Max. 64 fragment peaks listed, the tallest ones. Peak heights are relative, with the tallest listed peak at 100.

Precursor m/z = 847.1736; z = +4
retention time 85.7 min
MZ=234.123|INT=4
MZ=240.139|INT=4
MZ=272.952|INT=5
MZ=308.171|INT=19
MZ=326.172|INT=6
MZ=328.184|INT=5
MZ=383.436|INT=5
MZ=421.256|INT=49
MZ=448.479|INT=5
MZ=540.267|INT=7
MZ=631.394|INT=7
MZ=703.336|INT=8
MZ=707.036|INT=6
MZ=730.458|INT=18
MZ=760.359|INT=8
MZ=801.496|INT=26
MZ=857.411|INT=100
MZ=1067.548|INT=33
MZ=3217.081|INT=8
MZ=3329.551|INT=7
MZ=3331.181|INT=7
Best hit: (cam)-LHIPIVAPLDTNC(cam)DPDLVDYPIPGNDDAIR
Probability correct: 35%
Also possible: none of these [65%]
Precursor neutral mass: 3384.665 Da
Ions assigned: 308.171 [b2], 326.172 [internal PLD], 328.184 [internal DLV], 421.256 [b3], 540.267 [internal PDLVD], 631.394 [b5], 703.336 [y6], 730.458 [b6], 760.359 [y7], 801.496 [b7], 857.411 [y8], 1067.548 [y10]

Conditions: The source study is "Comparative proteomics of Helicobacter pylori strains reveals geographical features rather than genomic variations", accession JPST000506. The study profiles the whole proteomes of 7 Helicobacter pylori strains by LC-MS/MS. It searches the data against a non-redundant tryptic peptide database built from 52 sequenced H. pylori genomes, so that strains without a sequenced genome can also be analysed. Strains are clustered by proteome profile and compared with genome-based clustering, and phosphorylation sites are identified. Experimental condition: organism: Helicobacter pylori. Protease used: trypsin.